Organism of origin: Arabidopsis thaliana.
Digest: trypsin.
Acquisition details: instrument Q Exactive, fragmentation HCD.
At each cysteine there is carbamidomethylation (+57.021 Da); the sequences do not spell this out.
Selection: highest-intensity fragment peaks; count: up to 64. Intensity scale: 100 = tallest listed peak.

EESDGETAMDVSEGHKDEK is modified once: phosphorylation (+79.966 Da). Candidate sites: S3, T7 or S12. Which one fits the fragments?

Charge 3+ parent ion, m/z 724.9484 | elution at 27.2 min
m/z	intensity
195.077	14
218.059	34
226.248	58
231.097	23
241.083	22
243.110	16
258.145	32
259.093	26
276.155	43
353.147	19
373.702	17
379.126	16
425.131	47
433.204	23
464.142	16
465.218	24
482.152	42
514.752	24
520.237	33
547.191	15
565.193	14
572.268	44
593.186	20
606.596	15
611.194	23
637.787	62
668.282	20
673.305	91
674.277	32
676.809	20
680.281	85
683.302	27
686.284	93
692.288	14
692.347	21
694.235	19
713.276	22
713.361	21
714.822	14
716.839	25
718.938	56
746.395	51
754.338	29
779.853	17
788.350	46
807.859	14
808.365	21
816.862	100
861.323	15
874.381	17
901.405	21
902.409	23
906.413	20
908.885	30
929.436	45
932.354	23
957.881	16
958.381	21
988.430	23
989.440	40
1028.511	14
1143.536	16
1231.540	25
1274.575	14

Site assignment: S3 (EES(+79.97)DGETAMDVSEGHKDEK). There is a fit between y14 2+ at 788.350, y15 2+ at 816.862 and y16 2+ at 874.381 and S3, and none between y14 2+ at 788.350, y15 2+ at 816.862 and y16 2+ at 874.381 and T7. y11 2+ at 637.787, y12 2+ at 673.305 and y15 2+ at 816.862: consistent with S3, not with S12.

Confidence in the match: 98%
Annotated peaks: a2 231.10; b2-H2O 241.08; y2-H2O 258.15; b2 259.09; y2 276.16; y8 2+ 465.22; y9 2+ 514.75; y10 2+ 572.27; y11 2+ 637.79; y12 2+ 673.31; parent-H3PO4 3+ 692.29; y6 713.36; y13-H2O 2+ 714.82; parent-H2O 3+ 718.94; y14-NH3 2+ 779.85; y14 2+ 788.35; y15-H2O 2+ 807.86; y15-H2O 2+ M+1 808.37; y15 2+ 816.86; y16 2+ 874.38; y17-H3PO4 2+ 908.89; y8 929.44; y17 2+ 957.88; y17 2+ M+1 958.38; y9 1028.51; y10 1143.54; y11 1274.58